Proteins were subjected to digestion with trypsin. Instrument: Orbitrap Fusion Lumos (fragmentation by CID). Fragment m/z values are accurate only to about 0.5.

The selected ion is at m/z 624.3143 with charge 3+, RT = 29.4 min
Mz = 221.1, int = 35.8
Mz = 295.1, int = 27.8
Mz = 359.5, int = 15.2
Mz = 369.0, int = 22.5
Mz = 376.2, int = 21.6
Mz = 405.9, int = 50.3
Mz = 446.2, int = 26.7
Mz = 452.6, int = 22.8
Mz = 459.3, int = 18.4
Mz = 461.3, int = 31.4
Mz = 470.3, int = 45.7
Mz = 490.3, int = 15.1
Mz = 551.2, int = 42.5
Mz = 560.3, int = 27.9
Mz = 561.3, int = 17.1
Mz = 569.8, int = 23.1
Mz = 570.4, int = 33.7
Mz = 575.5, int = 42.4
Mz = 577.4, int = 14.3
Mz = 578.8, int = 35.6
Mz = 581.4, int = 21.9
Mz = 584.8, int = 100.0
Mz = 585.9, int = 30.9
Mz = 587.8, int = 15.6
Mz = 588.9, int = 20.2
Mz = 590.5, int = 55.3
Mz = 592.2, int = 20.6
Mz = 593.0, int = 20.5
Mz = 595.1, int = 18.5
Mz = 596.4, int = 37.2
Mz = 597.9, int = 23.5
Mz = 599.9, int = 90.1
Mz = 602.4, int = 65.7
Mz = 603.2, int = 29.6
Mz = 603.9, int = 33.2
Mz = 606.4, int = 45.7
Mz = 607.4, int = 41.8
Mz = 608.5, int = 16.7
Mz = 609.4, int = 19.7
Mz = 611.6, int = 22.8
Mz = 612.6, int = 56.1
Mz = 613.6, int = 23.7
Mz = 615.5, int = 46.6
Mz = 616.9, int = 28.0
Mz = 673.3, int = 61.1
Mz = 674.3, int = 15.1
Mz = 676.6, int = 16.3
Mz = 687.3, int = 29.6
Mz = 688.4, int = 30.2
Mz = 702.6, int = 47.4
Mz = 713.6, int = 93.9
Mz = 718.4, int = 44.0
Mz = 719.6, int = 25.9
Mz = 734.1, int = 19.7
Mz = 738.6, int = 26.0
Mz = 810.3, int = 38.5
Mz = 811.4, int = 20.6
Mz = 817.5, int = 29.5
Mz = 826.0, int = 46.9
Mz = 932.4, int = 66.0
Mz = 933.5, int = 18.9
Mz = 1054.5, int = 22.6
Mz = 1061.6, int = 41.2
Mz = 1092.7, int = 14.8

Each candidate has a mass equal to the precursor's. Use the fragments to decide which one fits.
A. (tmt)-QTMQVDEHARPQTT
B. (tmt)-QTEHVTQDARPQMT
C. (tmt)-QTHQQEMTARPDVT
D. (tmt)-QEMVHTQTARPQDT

A = (tmt)-QTMQVDEHARPQTT. Count of matched b and y ions: 18 for A, 3 for B, 5 for C and 3 for D.

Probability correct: 0.99
Identified fragments: 221.1 is y2, 405.9 is y7^2+, 446.2 is y4, 459.3 is b2, 470.3 is y8^2+, 551.2 is b12^3+, 577.4 is y10^2+, 584.8 is b13^3+, 599.9 is b8^2+, 602.4 is y5, 673.3 is y6, 674.3 is y6 M+1, 713.6 is b10^2+, 718.4 is b4, 810.3 is y7, 811.4 is y7 M+1, 817.5 is b5, 826.0 is b12^2+, 932.4 is b6, 933.5 is b6 M+1, 1054.5 is y9, 1061.6 is b7